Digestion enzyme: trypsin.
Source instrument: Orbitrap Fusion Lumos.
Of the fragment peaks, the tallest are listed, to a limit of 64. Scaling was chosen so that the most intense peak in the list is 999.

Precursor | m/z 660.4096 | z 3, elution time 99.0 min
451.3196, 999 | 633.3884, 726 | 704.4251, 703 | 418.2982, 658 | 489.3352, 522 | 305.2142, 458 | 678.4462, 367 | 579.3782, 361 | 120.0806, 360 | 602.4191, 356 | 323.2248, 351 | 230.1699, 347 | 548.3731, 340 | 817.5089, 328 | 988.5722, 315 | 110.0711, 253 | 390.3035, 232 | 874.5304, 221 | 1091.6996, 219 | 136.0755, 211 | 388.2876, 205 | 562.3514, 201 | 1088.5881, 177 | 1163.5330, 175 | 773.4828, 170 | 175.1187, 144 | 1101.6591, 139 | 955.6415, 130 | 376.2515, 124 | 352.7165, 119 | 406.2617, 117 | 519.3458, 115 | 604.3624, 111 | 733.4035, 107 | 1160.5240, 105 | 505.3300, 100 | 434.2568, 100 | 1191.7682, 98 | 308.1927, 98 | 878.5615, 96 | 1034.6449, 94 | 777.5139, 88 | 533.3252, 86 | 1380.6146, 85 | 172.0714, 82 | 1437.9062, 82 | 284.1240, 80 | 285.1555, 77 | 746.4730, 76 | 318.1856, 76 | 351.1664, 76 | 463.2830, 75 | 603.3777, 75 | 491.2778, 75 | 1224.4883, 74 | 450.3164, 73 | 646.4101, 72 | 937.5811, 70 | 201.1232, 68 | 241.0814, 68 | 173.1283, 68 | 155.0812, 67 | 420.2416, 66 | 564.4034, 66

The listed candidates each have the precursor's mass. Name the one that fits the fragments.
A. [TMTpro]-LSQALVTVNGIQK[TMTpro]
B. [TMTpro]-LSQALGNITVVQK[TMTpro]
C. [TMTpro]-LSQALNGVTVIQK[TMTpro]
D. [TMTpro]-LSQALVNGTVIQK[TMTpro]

Candidate B: [TMTpro]-LSQALGNITVVQK[TMTpro]. Matched b and y ions: 7 for A, 13 for B, 8 for C and 7 for D.

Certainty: very strong, 99%
Peaks accounted for: 451.3196 = y1, 633.3884 = b3, 704.4251 = b4, 418.2982 = b1, 305.2142 = cleaved tag, 678.4462 = y3, 579.3782 = y2, 817.5089 = b5, 988.5722 = b7, 390.3035 = a1, 874.5304 = b6, 562.3514 = y2-NH3, 1101.6591 = b8, 505.3300 = b2, 878.5615 = y5, 777.5139 = y4, 172.0714 = internal-GN, 285.1555 = internal-LGN, 201.1232 = internal-TV, 173.1283 = internal-TV-CO